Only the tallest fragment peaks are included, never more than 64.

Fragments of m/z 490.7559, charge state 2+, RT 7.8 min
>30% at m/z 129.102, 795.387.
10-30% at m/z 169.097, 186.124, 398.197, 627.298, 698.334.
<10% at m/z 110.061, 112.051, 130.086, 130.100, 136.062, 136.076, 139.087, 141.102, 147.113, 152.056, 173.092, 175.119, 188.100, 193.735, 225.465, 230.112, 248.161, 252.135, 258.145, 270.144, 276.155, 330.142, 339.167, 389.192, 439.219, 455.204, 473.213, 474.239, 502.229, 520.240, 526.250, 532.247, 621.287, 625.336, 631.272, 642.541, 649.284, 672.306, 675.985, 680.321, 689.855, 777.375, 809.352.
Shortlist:
1. GKPATSYEK: confident, 99%
PTMs: none | Explained intensity: 79% | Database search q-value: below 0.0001 | Precursor neutral mass: 979.497 Da
Interpreted peaks: 147.113 y_1, 276.155 y_2, 439.219 y_3, 526.250 y_4, 627.298 y_5, 698.334 y_6, 795.387 y_7, 398.197 y_7^2, 186.124 b_2, 129.102 y_1-H2O, 130.086 y_1-NH3, 258.145 y_2-H2O, 680.321 y_6-H2O, 777.375 y_7-H2O, 389.192 y_7-H2O^2, 169.097 b_2-NH3, 173.092 int. AT, 252.135 int. PAT-H2O, 270.144 int. PAT, 520.240 int. PATSY, 649.284 int. PATSYE, 136.076 imm. Y

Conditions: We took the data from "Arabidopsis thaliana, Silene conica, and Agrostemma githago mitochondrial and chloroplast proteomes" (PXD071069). The study asks how loss of mitochondrial tRNA and ribosomal protein genes has reshaped the mitochondrial translation machinery, by comparing proteomes of purified mitochondria, purified chloroplasts and total leaf tissue across flowering plants with different mitochondrial gene content. Two biological replicates were taken per species and sample type. This subset holds the Arabidopsis thaliana purified chloroplast replicates. Sample details: organism: Arabidopsis thaliana; strain: Col-0; material: purified chloroplasts from rosette leaves; time: about 9 weeks after sowing; medium: potting mix, short day (10 h light); extract: PreOmics iST lysis, S-trap tryptic digest. Peptides were generated by digestion with trypsin. Fragmentation by HCD; spectra measured on Q Exactive HF.